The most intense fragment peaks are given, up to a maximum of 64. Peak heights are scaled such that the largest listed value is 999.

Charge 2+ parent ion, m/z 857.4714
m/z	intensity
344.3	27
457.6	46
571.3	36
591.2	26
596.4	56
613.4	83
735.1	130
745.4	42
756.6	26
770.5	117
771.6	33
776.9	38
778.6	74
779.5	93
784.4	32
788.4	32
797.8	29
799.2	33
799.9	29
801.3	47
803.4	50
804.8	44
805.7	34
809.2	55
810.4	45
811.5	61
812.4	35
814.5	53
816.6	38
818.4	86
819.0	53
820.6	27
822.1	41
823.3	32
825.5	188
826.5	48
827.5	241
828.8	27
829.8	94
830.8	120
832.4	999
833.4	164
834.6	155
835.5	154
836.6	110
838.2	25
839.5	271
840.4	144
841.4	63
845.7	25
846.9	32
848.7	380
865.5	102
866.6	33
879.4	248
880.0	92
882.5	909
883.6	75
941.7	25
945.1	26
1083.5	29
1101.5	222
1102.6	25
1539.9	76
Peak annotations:
745.4,y7
832.4,y8
1101.5,y11
344.3,b1
613.4,b3
882.5,b6
735.1,b12^2+
1539.9,b13
770.5,b13^2+
814.5,y8-H2O
1083.5,y11-H2O
596.4,b3-NH3
865.5,b6-NH3
848.7,prec-H2O^2+
833.4,y8 iso1
866.6,b6-NH3 iso1
883.6,b6 iso1
1102.6,y11 iso1
Proposed peptide: [+229.1629]-NLRPGDSQTAAQAR, 98%
Error: +9.4 ppm | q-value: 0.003 | Species: Homo sapiens | Precursor neutral mass: 1712.928 Da | Order taken from the database: L2-R3, P4-D6, Q8-Q12

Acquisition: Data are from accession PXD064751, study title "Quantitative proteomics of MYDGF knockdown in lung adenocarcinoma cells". This sample is of Homo sapiens origin. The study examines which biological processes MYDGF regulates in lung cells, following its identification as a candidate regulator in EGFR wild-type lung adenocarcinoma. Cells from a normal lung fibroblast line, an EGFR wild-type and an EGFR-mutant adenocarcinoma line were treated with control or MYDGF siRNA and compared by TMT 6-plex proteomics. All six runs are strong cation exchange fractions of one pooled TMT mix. Peptides were generated by digestion with trypsin. Instrument used: Orbitrap Fusion Lumos. Fragmentation used: CID. Fragment tolerance: 0.5 m/z.